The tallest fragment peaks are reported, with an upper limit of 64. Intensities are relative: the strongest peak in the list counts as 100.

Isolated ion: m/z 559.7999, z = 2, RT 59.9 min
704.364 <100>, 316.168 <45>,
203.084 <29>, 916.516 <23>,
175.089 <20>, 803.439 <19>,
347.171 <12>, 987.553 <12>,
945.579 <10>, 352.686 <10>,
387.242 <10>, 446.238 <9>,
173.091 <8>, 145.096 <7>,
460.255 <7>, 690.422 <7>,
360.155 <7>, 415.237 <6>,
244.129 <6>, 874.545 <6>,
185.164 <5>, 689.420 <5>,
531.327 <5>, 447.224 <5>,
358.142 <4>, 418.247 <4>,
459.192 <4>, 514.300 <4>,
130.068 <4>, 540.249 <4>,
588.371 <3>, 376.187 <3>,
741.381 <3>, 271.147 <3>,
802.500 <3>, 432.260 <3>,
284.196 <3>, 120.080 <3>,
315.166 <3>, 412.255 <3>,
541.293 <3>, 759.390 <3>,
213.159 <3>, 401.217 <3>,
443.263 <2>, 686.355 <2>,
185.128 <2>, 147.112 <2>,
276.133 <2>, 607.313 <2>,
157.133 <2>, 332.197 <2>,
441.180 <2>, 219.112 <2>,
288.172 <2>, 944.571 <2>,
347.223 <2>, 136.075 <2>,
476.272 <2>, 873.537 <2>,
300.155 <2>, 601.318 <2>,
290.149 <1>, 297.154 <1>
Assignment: MALVPMETVK (confidence 0.99)
PTMs: none
Elemental formula: C49H87N11O14S2
Theoretical neutral mass: 1117.5875 Da
Precursor mass error: -2.0 ppm
Bond coverage: 8 of 9
Measured neutral mass: 1117.585 Da
Stretches of unproven order: T8-V9
Peak assignments: {"147.11": "y1+ +K", "347.22": "y3+ +TV", "476.27": "y4+ +E", "607.31": "y5+ +M", "704.36": "y6+ +P", "352.69": "y6++", "803.44": "y7+ +V", "916.52": "y8+ +L", "987.55": "y9+ +A", "203.08": "b2+ +MA", "316.17": "b3+ +L", "415.24": "b4+ +V", "686.36": "y6-H2O+", "175.09": "a2+", "288.17": "a3+", "387.24": "a4+", "157.13": "int. AL-CO", "185.13": "int. AL", "185.16": "int. LV-CO", "213.16": "int. LV", "284.20": "int. ALV", "358.14": "int. PME", "459.19": "int. PMET"}

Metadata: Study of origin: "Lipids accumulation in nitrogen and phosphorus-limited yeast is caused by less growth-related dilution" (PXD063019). Organisms in this study: Yarrowia lipolytica and Rhodotorula toruloides. Recorded for this sample: strain: IFO0880; material: cells; method: label-free data-dependent acquisition, Orbitrap Fusion Lumos. Digestion: trypsin. How were the ions fragmented? By HCD.